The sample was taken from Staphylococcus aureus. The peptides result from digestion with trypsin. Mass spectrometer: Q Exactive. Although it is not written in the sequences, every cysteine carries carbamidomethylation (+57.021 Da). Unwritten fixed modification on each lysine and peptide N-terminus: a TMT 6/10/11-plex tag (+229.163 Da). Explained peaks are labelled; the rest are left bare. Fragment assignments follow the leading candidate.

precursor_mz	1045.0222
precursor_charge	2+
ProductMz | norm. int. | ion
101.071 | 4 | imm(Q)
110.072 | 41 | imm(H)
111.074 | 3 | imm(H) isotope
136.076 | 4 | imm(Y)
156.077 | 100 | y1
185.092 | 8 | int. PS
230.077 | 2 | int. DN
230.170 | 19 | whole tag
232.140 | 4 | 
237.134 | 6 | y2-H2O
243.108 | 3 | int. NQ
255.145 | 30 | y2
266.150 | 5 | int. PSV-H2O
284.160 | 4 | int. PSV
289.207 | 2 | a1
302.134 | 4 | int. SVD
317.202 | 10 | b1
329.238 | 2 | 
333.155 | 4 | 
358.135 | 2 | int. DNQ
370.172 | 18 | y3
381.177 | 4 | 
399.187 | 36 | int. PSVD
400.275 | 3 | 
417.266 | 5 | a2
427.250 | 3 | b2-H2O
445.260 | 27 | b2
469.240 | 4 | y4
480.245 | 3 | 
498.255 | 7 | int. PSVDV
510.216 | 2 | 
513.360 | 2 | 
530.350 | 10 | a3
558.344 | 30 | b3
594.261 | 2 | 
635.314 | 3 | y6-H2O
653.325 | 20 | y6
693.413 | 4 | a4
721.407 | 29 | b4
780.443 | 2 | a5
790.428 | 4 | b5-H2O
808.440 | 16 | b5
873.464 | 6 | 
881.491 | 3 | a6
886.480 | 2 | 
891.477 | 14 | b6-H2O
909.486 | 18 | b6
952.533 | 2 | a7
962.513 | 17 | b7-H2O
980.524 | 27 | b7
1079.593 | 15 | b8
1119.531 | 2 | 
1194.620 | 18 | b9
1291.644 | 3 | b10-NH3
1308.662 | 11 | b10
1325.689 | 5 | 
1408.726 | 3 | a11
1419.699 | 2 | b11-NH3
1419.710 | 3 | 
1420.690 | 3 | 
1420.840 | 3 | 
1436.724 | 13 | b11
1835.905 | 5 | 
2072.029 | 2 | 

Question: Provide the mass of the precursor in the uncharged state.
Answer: The calculation (m/z − 1.00728) × 2 returns 2088.030 Da.

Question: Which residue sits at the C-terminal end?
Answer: Histidine, i.e. H.

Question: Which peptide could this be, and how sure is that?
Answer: SQIYSTAVDNQPSVDVH - 99%

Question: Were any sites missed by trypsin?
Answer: No.